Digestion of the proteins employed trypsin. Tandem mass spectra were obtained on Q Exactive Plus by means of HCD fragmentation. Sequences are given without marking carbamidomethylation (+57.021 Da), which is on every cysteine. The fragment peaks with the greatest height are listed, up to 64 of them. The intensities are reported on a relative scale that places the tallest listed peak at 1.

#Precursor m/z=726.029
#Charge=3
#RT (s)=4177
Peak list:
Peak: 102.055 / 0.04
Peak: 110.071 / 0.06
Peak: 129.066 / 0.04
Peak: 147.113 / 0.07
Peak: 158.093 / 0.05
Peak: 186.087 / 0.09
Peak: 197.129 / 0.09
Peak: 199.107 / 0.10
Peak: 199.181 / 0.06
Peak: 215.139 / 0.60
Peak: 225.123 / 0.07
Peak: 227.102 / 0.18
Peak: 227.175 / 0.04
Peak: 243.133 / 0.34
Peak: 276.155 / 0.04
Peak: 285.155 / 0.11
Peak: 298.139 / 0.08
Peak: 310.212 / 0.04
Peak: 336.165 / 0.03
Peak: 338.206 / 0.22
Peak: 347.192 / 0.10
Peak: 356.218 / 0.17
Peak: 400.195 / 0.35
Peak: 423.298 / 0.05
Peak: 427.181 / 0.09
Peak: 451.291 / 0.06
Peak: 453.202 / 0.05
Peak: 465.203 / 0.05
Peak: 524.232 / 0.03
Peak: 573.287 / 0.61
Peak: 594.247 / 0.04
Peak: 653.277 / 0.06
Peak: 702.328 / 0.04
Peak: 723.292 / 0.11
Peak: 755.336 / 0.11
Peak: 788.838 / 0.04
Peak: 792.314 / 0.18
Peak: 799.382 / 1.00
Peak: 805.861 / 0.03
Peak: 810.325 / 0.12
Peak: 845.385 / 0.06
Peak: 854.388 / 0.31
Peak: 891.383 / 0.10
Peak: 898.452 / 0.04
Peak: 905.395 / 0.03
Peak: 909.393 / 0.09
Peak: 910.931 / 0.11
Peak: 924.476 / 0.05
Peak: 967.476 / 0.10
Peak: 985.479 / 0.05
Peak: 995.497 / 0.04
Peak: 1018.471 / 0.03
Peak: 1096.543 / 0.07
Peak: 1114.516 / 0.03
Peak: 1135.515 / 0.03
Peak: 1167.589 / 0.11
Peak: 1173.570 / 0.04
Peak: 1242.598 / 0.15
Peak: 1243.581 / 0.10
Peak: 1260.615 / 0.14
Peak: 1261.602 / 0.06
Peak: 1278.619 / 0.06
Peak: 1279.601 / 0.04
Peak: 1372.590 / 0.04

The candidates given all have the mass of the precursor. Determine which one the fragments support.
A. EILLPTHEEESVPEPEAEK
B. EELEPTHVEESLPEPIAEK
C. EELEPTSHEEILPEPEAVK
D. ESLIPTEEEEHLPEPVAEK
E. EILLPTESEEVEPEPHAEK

Choose A, EILLPTHEEESVPEPEAEK.

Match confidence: very high
Fragment ions: 102.06 is a1+; 110.07 is immonium H; 147.11 is y1+; 197.13 is VP internal; 199.11 is PT internal; 199.18 is IL-CO internal; 215.14 is a2+; 225.12 is b2-H2O+; 227.10 is PE internal; 227.18 is IL internal; 243.13 is b2+; 276.16 is y2+; 298.14 is PEA internal; 336.17 is PTH internal; 338.21 is b3-H2O+; 347.19 is y3+; 356.22 is b3+; 400.20 is y7++; 427.18 is EPEA internal; 451.29 is b4-H2O+; 524.23 is PEPEA internal; 573.29 is y5+; 594.25 is PTHEE internal; 653.28 is PEPEAE internal; 702.33 is y6+; 723.29 is PTHEEE internal; 755.34 is y13++; 799.38 is y7+; 805.86 is y14++; 845.39 is y15-H2O++; 854.39 is y15++; 898.45 is y8+; 910.93 is y16++; 967.48 is y17++; 985.48 is y9+; 1114.52 is y10+; 1173.57 is b10-H2O+; 1260.62 is b11-H2O+; 1278.62 is b11+
Apparently also in the isolation window: NAVATASIFTAEEK, charge 2, m/z 726.37; its peaks: 186.09 is b2+; 285.16 is b3+; 995.50 is y9+; 1096.54 is y10+; 1167.59 is y11+